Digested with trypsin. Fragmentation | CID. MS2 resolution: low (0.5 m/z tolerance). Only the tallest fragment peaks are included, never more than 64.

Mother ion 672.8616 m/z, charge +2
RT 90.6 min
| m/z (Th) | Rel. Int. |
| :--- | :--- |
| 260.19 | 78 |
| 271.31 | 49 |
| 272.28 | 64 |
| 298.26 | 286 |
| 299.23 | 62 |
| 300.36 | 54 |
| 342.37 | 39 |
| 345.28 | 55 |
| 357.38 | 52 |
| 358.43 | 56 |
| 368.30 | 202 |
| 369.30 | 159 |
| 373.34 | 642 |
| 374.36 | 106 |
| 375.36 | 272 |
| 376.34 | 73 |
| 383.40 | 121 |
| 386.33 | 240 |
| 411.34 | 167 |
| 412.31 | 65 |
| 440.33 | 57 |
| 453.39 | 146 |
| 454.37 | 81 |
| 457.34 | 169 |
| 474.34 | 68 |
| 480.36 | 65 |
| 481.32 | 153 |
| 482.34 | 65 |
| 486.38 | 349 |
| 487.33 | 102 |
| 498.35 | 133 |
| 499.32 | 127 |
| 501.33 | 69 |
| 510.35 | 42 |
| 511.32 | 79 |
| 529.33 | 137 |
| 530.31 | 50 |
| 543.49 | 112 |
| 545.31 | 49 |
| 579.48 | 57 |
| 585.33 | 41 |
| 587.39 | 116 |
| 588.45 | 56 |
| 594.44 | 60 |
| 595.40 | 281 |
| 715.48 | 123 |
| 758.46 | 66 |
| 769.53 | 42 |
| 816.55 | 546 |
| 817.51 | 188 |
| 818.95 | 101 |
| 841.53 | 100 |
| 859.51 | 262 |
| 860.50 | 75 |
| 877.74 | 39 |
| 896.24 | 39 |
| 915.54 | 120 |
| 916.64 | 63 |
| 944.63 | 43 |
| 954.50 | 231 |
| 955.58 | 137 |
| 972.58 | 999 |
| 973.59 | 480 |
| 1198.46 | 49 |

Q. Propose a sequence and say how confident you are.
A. {"GMALGVTQTLPEK": 0.99}

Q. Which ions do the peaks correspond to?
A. b3 (260.19); a4 (345.28); y6^2 (358.43); y3 or b4 (373.34); y4 (486.38); y4 13C (487.33); a6 (501.33); b6-H2O (511.32); b6 (529.33); b6 13C (530.31); y10^2 (543.49); y5 (587.39); y5 13C (588.45); y6 (715.48); b8 (758.46); y7 (816.55); y7 13C (817.51); b9-H2O (841.53); b9 (859.51); b9 13C (860.50); y8 (915.54); y8 13C (916.64); a10 (944.63); b10-H2O or y9-H2O (954.50); y9 (972.58); y9 13C (973.59)